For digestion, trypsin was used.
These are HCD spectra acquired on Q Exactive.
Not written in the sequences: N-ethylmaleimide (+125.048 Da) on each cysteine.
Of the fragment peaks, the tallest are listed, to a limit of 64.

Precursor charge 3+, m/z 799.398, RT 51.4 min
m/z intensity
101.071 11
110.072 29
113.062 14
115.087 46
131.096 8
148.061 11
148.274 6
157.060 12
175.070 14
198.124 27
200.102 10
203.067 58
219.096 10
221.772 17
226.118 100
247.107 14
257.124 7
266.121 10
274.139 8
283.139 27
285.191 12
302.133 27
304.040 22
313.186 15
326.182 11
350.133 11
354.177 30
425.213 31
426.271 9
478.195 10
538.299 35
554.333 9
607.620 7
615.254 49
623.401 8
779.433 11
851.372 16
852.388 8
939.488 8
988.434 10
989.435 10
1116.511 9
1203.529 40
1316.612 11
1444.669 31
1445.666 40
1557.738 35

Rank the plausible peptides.
SDVPQGAAILGAISGAHHVHQMAE
Conf.: 99%

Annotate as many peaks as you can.
imm(Q) (101.071), imm(H) (110.072), y_1 (148.061), a_2 (175.070), GAA internal (200.102), b_2 (203.067), y_2 (219.096), QGA internal (257.124), GAH internal (266.121), a_3 (274.139), PQG internal (283.139), b_3 (302.133), GAAI internal (313.186), y_3 (350.133), PQGA internal (354.177), PQGAA internal (425.213), y_4 (478.195), PQGAAI internal (538.299), y_5 (615.254), y_7 (851.372), y_8 (988.434), y_8 M+1 (989.435), y_10 (1116.511), y_11 (1203.529), y_12 (1316.612), y_14 (1444.669), y_14 M+1 (1445.666), y_15 (1557.738)

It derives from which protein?
Fructose-bisphosphate aldolase class 2 (fbaA, P0AB72), residues 76 to 99.

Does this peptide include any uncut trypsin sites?
No missed cleavages.

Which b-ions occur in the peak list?
b2 and b3.

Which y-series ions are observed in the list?
y1, y2, y3, y4, y5, y7, y8, y10, y11, y12, y14 and y15.